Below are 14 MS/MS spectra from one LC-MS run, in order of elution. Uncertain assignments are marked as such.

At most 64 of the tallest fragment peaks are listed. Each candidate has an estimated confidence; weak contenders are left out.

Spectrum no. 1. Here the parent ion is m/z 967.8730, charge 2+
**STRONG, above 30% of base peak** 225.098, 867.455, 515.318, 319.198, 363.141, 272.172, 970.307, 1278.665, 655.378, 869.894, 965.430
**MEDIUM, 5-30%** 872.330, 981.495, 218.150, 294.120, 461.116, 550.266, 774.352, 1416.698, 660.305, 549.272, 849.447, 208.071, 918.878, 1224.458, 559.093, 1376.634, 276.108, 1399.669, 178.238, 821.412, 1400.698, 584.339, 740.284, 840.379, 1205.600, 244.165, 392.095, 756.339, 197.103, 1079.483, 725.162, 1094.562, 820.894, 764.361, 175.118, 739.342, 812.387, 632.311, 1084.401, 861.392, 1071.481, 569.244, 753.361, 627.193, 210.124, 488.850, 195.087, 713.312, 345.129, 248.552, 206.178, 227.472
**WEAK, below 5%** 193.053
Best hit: SHS(ph)S(ph)PSLNPDAS(ph)PVTAK
Confidence: 98%
Theoretical neutral mass: 1933.7261 Da
Bond coverage: 9 of 16
Assignments: 218.150 y2 | 319.198 y3 | 515.318 y5 | 753.361 y7 | 965.430 y9 | 1079.483 y10 | 1376.634 y13 | 225.098 b2 | 392.095 b3 | 559.093 b4 | 970.307 b8 | 584.339 y6-H3PO4 | 655.378 y7-H3PO4 | 867.455 y9-H3PO4 | 981.495 y10-H3PO4 | 1278.665 y13-H3PO4 | 294.120 b3-H3PO4 | 461.116 b4-H3PO4 | 725.162 b6-H2O | 872.330 b8-H3PO4 | 1084.401 b10-H3PO4 | 197.103 a2 | 918.878 p-H3PO4++

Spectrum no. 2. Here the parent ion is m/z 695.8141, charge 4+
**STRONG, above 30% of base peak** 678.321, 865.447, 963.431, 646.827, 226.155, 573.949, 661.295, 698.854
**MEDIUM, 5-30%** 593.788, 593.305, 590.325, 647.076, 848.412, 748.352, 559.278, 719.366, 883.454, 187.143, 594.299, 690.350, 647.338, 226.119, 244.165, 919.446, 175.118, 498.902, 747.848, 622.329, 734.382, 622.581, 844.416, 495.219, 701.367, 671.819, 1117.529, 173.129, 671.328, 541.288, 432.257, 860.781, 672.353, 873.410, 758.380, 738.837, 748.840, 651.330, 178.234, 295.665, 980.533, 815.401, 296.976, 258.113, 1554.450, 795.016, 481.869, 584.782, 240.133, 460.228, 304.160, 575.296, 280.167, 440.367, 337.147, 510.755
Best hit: TLQRS(ph)LS(ph)DPKPLS(ph)PTAEESAKER
Confidence: 40%
Other contenders: T(ph)LQRSLS(ph)DPKPLS(ph)PTAEESAKER (confidence 35%); T(ph)LQRS(ph)LSDPKPLS(ph)PTAEESAKER (confidence 20%)
Too few site-determining ions to place the modification firmly.
Assignments (top candidate): 175.118 y1 | 304.160 y2 | 432.257 y3 | 590.325 y5 | 295.665 y5++ | 719.366 y6 | 848.412 y7 | 919.446 y8 | 460.228 y8++ | 510.755 y9++ | 1117.529 y10 | 559.278 y10++ | 747.848 y13++ | 498.902 y13+++ | 573.949 y15+++ | 748.840 b12++ | 701.367 y6-H2O | 593.788 y11-H3PO4++ | 698.854 y13-H3PO4++ | 738.837 y13-H2O++ | 963.431 b8-H3PO4 | 187.143 a2 | 671.328 p-H3PO4++++ | 748.352 y13++ M+1

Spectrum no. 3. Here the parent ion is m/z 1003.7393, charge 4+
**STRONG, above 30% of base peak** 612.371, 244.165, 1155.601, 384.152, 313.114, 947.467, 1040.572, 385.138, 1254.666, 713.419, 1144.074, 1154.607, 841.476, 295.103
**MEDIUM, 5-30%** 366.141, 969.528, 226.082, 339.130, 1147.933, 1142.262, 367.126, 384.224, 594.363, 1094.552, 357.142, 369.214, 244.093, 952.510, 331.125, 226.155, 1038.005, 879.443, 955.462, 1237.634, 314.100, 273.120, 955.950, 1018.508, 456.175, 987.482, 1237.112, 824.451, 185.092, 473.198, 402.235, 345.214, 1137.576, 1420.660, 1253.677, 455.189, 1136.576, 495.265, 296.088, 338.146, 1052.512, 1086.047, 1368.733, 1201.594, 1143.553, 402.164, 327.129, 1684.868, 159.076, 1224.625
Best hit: ENSAAPSPGRPQSASPAKEEQKS(ph)ETLVN(deam)AQQTPLGTPK
Confidence: 50%
Other contenders: ENSAAPSPGRPQSAS(ph)PAKEEQKSETLVNAQQTPLGTPK via the M+1 peak (confidence 15%); ENSAAPS(ph)PGRPQSASPAKEEQKSETLVNAQQTPLGTPK via the M+1 peak (confidence 10%); ENSAAPSPGRPQS(ph)ASPAKEEQKSETLVNAQQTPLGTPK via the M+1 peak (confidence 5%)
Assignments (top candidate): 244.165 y2 | 345.214 y3 | 402.235 y4 | 612.371 y6 | 713.419 y7 | 841.476 y8 | 969.528 y9 | 1040.572 y10 | 1155.601 y11 | 1254.666 y12 | 244.093 b2 | 331.125 b3 | 402.164 b4 | 473.198 b5 | 226.155 y2-H2O | 384.224 y4-H2O | 594.363 y6-H2O | 824.451 y8-NH3 | 952.510 y9-NH3 | 1137.576 y11-H2O | 1237.634 y12-NH3 | 226.082 b2-H2O | 313.114 b3-H2O | 314.100 b3-NH3 | 384.152 b4-H2O | 385.138 b4-NH3 | 455.189 b5-H2O | 456.175 b5-NH3 | 1420.660 b15-NH3 | 987.482 b20-H2O++ | 159.076 int SA | 185.092 int PS | 273.120 int NSA | 369.214 int TPLG | 495.265 int PSPGR

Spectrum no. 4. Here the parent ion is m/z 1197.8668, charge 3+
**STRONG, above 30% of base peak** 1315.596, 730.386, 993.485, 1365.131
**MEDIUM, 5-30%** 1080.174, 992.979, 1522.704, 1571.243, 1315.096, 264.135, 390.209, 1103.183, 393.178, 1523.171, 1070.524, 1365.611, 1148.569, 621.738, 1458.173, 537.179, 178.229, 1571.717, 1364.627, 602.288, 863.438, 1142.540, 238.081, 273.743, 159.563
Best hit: GQS(ph)PPESVVPEESSDVREGC(cam)LEAPQDKPDQSR via the M+2 peak
Confidence: 50%
Other contenders: GQSPPES(ph)VVPEESSDVREGC(cam)LEAPQDKPDQSR via the M+2 peak (confidence 10%)
Too few site-determining ions to place the modification firmly.
Assignments (top candidate): 390.209 y3 | 602.288 y5 | 730.386 y6 | 1070.524 y9 | 992.979 y17++ | 1315.096 y23++ | 1364.627 y24++ | 993.485 y17++ M+1 | 1315.596 y23++ M+1 | 1365.131 y24++ M+1

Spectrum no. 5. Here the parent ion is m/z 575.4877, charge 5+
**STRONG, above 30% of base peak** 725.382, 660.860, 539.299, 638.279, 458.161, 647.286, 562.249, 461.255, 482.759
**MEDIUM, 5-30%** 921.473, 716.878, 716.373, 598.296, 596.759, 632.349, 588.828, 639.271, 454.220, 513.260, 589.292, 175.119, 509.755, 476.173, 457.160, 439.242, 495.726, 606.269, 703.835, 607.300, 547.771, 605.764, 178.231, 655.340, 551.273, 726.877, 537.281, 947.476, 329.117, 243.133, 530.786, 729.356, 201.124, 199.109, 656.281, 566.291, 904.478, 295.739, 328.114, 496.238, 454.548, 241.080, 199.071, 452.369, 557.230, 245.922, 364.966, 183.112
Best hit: GRRN(deam)S(ph)VGSLDSTIEGSVISSPRPHQR
Confidence: 90%
Theoretical neutral mass: 2872.3941 Da
Bond coverage: 11 of 25
Assignments: 175.119 y1 | 439.242 y7++ | 482.759 y8++ | 539.299 y9++ | 588.828 y10++ | 632.349 y11++ | 660.860 y12++ | 725.382 y13++ | 243.133 b4++ | 562.249 b10++ | 605.764 b11++ | 947.476 y8-NH3 | 530.786 y9-NH3++ | 716.373 y13-H2O++ | 495.726 b9-H2O++ | 513.260 b10-H3PO4++ | 596.759 b11-H2O++ | 607.300 b12-H3PO4++ | 647.286 b12-H2O++ | 183.112 int SL-H2O | 201.124 int SL | 606.269 b11++ M+1 | 716.878 y13-H2O++ M+1

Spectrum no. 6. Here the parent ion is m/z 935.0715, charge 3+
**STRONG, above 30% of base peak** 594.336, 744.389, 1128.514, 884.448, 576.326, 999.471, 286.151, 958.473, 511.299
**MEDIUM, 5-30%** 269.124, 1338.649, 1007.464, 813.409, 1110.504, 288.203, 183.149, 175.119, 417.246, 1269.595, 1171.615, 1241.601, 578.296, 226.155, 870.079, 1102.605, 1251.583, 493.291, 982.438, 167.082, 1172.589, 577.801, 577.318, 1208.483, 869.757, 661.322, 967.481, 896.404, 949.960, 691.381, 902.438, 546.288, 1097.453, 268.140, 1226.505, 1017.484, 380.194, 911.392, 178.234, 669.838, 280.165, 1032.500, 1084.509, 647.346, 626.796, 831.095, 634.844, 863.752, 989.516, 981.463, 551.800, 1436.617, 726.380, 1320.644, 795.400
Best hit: ERPKT(ph)PPSNLS(ph)PIEDAS(ph)PTEELR
Confidence: 95%
Theoretical neutral mass: 2802.1916 Da
Bond coverage: 11 of 22
Assignments: 175.119 y1 | 288.203 y2 | 417.246 y3 | 546.288 y4 | 744.389 y6 | 911.392 y7 | 1097.453 y9 | 1226.505 y10 | 1436.617 y12 | 286.151 b2 | 511.299 b4 | 726.380 y6-H2O | 813.409 y7-H3PO4 | 884.448 y8-H3PO4 | 999.471 y9-H3PO4 | 1128.514 y10-H3PO4 | 1208.483 y10-H2O | 1241.601 y11-H3PO4 | 1338.649 y12-H3PO4 | 669.838 y12-H3PO4++ | 1007.464 y18-H3PO4++ | 268.140 b2-H2O | 269.124 b2-NH3 | 493.291 b4-H2O | 594.336 b5-H3PO4 | 691.381 b6-H3PO4 | 989.516 b9-H3PO4 | 1102.605 b10-H3PO4 | 551.800 b10-H3PO4++ | 1269.595 b11-H3PO4 | 226.155 int PK

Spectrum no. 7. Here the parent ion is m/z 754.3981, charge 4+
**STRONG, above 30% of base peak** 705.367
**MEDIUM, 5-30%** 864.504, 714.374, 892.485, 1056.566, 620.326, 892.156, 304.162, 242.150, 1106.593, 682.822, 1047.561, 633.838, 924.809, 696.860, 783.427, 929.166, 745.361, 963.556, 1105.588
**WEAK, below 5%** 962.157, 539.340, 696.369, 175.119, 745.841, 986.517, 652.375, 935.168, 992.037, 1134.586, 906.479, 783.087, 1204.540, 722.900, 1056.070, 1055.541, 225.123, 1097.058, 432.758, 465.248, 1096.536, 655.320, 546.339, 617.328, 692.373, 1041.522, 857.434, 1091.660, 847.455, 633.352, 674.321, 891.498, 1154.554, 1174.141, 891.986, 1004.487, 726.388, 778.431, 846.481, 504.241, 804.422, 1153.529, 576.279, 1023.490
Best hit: LQDVIHVQGGSPLQAS(ph)PDKVPLDVHRK via the M+1 peak
Confidence: 85%
Theoretical neutral mass: 3012.5546 Da
Bond coverage: 7 of 26
Assignments: 539.340 y4 | 864.504 y7 | 432.758 y7++ | 1091.660 y9 | 546.339 y9++ | 652.375 y11++ | 924.809 y25+++ | 242.150 b2 | 1047.561 b10 | 1134.586 b11 | 846.481 y7-H2O | 891.498 y16-H3PO4++ | 992.037 y19-H3PO4++ | 1056.070 y20-H3PO4++ | 1096.536 y20-NH3++ | 1105.588 y21-H3PO4++ | 1174.141 y22-H3PO4++ | 225.123 b2-NH3 | 1106.593 a11 | 465.248 int DVIH | 1056.566 y20-H3PO4++ M+1

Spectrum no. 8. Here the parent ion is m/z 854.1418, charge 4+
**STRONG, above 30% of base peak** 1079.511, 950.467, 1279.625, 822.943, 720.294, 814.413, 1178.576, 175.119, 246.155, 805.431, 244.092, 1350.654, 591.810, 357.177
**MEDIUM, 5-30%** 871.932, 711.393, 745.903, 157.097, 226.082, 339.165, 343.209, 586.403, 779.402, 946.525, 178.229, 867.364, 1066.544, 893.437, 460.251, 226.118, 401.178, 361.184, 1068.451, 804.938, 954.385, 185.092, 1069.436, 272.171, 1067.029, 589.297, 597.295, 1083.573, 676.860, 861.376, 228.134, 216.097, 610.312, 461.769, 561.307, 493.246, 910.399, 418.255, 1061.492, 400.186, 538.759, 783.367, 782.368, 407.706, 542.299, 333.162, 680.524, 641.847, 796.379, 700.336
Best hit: REDGFDFSNEADSSIPGS(ph)PIQHGSTDLGIKR via the M+1 peak
Confidence: 80%
Other contenders: REDGFDFSN(deam)EADSSIPGS(ph)PIQHGSTDLGIKR (confidence 10%)
The 1 Da shift has two readings: isotope or deamidation.
Assignments (top candidate): 175.119 y1 | 586.403 y5 | 946.525 y9 | 1083.573 y10 | 542.299 y10++ | 711.393 y13++ | 871.932 y16++ | 782.368 y22+++ | 401.178 b3 | 720.294 b6 | 867.364 b7 | 954.385 b8 | 1068.451 b9 | 745.903 y14-H3PO4++ | 814.413 y15-H2O++ | 822.943 y16-H3PO4++

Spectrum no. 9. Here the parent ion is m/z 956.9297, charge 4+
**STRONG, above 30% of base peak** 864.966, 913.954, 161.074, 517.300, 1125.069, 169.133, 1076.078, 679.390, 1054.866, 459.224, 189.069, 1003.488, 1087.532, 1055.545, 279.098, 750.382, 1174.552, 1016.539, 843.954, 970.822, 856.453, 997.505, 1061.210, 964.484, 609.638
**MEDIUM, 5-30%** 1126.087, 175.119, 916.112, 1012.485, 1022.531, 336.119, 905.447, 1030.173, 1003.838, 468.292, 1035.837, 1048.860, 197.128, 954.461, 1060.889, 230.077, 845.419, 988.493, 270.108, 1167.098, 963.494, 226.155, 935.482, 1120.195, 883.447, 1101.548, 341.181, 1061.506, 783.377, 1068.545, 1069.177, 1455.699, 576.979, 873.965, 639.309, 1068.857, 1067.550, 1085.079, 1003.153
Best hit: GMYDGPVFDLTTT(ph)PKGGT(ph)PAGSTRGS(ph)PTRPNPPVR
Confidence: 35%
Other contenders: GMYDGPVFDLT(ph)TTPKGGT(ph)PAGSTRGS(ph)PTRPNPPVR (confidence 15%); GMYDGPVFDLTT(ph)TPKGGT(ph)PAGSTRGS(ph)PTRPNPPVR (confidence 10%); GMYDGPVFDLTTT(ph)PKGGT(ph)PAGS(ph)TRGSPTRPNPPVR (confidence 10%)
Too few site-determining ions to place the modification firmly.
Assignments (top candidate): 175.119 y1 | 468.292 y4 | 679.390 y6 | 517.300 y9++ | 913.954 y17++ | 609.638 y17+++ | 1120.195 y31+++ | 189.069 b2 | 864.966 y17-H3PO4++ | 905.447 y17-NH3++ | 1012.485 y20-H3PO4++ | 1125.069 y22-H3PO4++ | 161.074 a2 | 270.108 int DGP | 336.119 int YDG | 459.224 int PVFD

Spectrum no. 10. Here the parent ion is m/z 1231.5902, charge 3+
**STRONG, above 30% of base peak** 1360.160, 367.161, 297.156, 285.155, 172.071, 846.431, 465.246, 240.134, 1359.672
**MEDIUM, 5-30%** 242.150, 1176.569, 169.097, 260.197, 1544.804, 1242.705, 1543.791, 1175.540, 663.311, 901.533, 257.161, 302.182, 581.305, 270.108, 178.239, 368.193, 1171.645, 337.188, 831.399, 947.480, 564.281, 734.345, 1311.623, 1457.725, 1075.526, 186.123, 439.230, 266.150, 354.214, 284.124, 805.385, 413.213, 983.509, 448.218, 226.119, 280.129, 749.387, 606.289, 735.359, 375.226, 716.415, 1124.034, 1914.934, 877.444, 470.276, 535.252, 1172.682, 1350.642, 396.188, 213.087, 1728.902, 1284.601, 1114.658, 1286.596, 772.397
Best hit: GNLQPAPAQPPGDPAAQAS(ph)VSN(deam)GEDAGGGVGKELVDLK
Confidence: 75%
Assignments: 260.197 y2 | 375.226 y3 | 716.415 y6 | 901.533 y8 | 1114.658 y11 | 1171.645 y12 | 1242.705 y13 | 1543.791 y16 | 772.397 y16++ | 172.071 b2 | 285.155 b3 | 413.213 b4 | 581.305 b6 | 749.387 b8 | 877.444 b9 | 1176.569 y25-H3PO4++ | 1359.672 y29-H3PO4++ | 396.188 b4-NH3 | 564.281 b6-NH3 | 257.161 a3 | 240.134 int APA | 266.150 int PAP | 270.108 int PGD | 284.124 int DPA | 297.156 int QPA | 337.188 int PAPA | 367.161 int PPGD | 368.193 int APAQ | 439.230 int PAAQA | 465.246 int PAPAQ | 535.252 int PPGDPA | 1544.804 y16 M+1

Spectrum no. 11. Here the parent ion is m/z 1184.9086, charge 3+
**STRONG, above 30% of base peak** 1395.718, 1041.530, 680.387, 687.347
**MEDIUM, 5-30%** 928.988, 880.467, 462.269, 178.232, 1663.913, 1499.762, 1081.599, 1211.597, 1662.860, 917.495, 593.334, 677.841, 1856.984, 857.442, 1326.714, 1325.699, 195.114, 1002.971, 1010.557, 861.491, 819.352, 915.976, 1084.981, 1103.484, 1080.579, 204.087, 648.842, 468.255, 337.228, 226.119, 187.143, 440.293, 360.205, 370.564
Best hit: RLNNLS(ph)PASHLASSS(ph)PPPGLPSGLPSGLPSGSPSR via the M+1 peak
Confidence: 70%
Other contenders: RLNNLS(ph)PASHLASS(ph)SPPPGLPSGLPSGLPSGSPSR via the M+1 peak (confidence 10%); RLNNLS(ph)PASHLAS(ph)SSPPPGLPSGLPSGLPSGSPSR via the M+1 peak (confidence 5%)
Too few site-determining ions to place the modification firmly.
Assignments (top candidate): 687.347 y7 | 857.442 y9 | 1041.530 y11 | 1395.718 y15 | 1662.860 y18 | 880.467 y19++ | 1856.984 y20 | 928.988 y20++ | 677.841 b12++ | 680.387 b6-H3PO4 | 468.255 b9-H3PO4++ | 593.334 b11-H3PO4++ | 195.114 int PP | 462.269 int PPPGL

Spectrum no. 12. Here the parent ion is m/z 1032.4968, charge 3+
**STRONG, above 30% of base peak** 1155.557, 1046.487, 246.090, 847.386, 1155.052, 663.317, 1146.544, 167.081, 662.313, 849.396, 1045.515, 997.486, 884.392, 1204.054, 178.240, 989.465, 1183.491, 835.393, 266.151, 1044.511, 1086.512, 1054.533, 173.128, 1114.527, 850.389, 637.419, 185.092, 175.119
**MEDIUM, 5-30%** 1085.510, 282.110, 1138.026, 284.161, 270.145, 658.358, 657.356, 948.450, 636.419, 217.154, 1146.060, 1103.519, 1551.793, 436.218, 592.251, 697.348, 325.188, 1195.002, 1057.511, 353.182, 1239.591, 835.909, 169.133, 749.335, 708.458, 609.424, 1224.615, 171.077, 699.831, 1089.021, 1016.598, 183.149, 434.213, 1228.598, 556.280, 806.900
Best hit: RSS(ph)KDTQYHPTDITGPLNLSDPSVSTVV via the M+1 peak
Confidence: 40%
Other contenders: RS(ph)SKDTQYHPTDITGPLNLSDPSVSTVV via the M+1 peak (confidence 35%); RSSKDT(ph)QYHPTDITGPLNLSDPSVSTVV via the M+1 peak (confidence 15%)
Too few site-determining ions to place the modification firmly.
Assignments (top candidate): 217.154 y2 | 1183.491 b9 | 592.251 b9++ | 884.392 b15++ | 989.465 b17++ | 1046.487 b18++ | 1146.544 b20++ | 1204.054 b21++ | 556.280 b5-H3PO4 | 948.450 b8-H3PO4 | 1085.510 b9-H3PO4 | 699.831 b12-H3PO4++ | 806.900 b14-H3PO4++ | 835.393 b15-H3PO4++ | 997.486 b18-H3PO4++ | 1138.026 b20-NH3++ | 1155.052 b21-H3PO4++ | 266.151 int PSV-H2O | 284.161 int PSV | 325.188 int PLN | 1086.512 b9-H3PO4 M+1 | 1155.557 b21-H3PO4++ M+1

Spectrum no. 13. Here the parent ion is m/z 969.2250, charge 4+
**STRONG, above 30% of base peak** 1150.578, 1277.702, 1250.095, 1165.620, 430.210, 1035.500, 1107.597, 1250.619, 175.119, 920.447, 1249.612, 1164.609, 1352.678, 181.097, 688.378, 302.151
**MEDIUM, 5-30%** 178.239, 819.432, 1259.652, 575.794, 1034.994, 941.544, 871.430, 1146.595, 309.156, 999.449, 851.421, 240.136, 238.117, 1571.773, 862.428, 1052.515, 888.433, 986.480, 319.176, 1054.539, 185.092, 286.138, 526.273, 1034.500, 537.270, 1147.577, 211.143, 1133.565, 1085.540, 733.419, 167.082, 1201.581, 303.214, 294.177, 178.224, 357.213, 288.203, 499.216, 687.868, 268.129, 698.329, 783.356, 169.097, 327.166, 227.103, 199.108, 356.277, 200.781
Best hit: LPEKLGGS(ph)AESLIPGFQPTQGDAFTTPSFSAGTAEKR via the M+1 peak
Confidence: 50%
Other contenders: LPEKLGGSAES(ph)LIPGFQPTQGDAFTTPSFSAGTAEKR via the M+1 peak (confidence 30%); LPEKLGGS(ph)AESLIPGFQ(deam)PTQGDAFTTPSFSAGTAEKR (confidence 5%)
Assignments (top candidate): 175.119 y1 | 303.214 y2 | 819.432 y8 | 1150.578 y11 | 575.794 y11++ | 1352.678 y13 | 986.480 y19++ | 1034.994 y20++ | 1249.612 y24++ | 211.143 b2 | 1133.565 y11-NH3 | 526.273 b11-H3PO4++ | 1164.609 b12-H3PO4 | 1277.702 b13-H3PO4 | 1085.540 b21-H2O++ | 268.129 int TPS-H2O | 286.138 int TPS | 302.151 int PGF | 309.156 int QPT-H2O | 327.166 int QPT | 430.210 int PGFQ | 499.216 int PTQGD | 1035.500 y20++ M+1 | 1165.620 b12-H3PO4 M+1

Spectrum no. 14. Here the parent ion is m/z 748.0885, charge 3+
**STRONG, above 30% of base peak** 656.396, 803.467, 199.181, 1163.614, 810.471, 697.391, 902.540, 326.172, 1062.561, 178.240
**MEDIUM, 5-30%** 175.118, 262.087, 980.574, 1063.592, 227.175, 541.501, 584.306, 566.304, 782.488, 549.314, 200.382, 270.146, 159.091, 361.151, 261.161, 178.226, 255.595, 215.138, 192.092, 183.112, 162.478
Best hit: LIN(deam)GGIAGLIGVTC(cam)VFPIDLAK
Confidence: 80%
Assignments: 656.396 y6 | 803.467 y7 | 902.540 y8 | 1062.561 y9 | 1163.614 y10 | 227.175 b2 | 697.391 b8 | 810.471 b9 | 980.574 b11 | 199.181 a2 | 262.087 int TC(cam) | 326.172 int PID | 361.151 int VTC(cam)

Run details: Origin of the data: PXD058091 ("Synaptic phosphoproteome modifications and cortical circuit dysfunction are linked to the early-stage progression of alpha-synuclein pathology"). Sampled organism(s): Mus musculus. Mice were injected in the cortex or striatum with mouse alpha-synuclein preformed fibrils (PFFs) or monomeric alpha-synuclein as control to model early synucleinopathy. Phosphoproteomics of sensorimotor cortex homogenates 3 months post-injection compares PFF- versus monomer-injected animals for each injection site. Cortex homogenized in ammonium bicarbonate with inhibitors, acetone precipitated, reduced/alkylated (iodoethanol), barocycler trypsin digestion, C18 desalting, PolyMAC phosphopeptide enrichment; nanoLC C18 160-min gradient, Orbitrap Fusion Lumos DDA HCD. Recorded for this sample: strain: C57; material: sensorimotor cortex homogenate; treatment: alpha-synuclein preformed fibrils; time: 3 months post-injection; extract: phosphopeptide enrichment (PolyMAC). The enzyme used for digestion was trypsin. The peptide ions were fragmented by HCD; the mass spectrometer was Orbitrap Fusion Lumos.